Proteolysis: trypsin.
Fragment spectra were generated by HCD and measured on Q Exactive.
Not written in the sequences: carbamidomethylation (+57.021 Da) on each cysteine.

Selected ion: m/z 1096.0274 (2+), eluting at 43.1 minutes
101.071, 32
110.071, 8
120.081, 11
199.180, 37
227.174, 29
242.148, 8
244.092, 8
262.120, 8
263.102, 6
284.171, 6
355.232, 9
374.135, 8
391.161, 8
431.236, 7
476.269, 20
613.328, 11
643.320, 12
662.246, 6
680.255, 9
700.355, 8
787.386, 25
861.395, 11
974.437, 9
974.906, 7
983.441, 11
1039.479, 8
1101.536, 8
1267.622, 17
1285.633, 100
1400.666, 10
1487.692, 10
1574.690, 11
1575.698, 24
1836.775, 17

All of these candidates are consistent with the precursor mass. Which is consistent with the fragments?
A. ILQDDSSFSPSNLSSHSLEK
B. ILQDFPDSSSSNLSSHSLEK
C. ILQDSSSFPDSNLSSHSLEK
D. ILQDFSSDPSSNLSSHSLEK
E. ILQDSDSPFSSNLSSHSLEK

D fits best. Matches (b and y ions) = 11 for A, 9 for B, 9 for C, 13 for D and 9 for E.

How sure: near certain, 99%
Assignments: imm. Q at 101.071; imm. H at 110.071; imm. F at 120.081; a2 at 199.180; b2 at 227.174; int LQ at 242.148; int QD at 244.092; int DF at 263.102; b3 at 355.232; int QDF at 391.161; y4 at 476.269; y5 at 613.328; y12++ at 643.320; y6 at 700.355; y7 at 787.386; y16++ at 861.395; y18-NH3++ at 974.437; y19++ at 1039.479; y10 at 1101.536; y12-H2O at 1267.622; y12 at 1285.633; y13 at 1400.666; y14 at 1487.692